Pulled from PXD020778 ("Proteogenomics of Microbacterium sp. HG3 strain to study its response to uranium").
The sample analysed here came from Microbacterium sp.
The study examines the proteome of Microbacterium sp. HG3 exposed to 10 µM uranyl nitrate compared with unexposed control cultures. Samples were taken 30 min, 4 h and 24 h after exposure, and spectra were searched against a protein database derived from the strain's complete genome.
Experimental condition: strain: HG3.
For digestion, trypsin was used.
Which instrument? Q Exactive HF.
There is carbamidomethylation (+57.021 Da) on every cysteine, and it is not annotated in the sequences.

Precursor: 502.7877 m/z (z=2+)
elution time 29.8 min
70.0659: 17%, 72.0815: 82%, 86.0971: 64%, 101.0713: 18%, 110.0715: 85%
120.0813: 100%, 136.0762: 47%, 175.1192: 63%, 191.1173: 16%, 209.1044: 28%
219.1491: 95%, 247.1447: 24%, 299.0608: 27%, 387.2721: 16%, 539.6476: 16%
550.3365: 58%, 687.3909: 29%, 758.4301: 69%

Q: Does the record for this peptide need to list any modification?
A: None.

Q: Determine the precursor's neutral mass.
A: Multiplying (m/z − 1.00728) by 2 gives a neutral mass of 1003.561 Da.

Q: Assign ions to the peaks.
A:
y1	175.1192
y3	387.2721
y4	550.3365
y5	687.3909
y6	758.4301
b2	247.1447
a2	219.1491
internal AH	209.1044
V immonium	72.0815
L/I immonium	86.0971
H immonium	110.0715
F immonium	120.0813
Y immonium	136.0762

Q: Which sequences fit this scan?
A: VFAHYLVR 0.99

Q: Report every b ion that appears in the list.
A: b2.

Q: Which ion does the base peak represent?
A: At m/z 120.0813: F immonium, corresponding to the immonium ion of phenylalanine.

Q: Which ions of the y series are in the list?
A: y1, y3, y4, y5 and y6.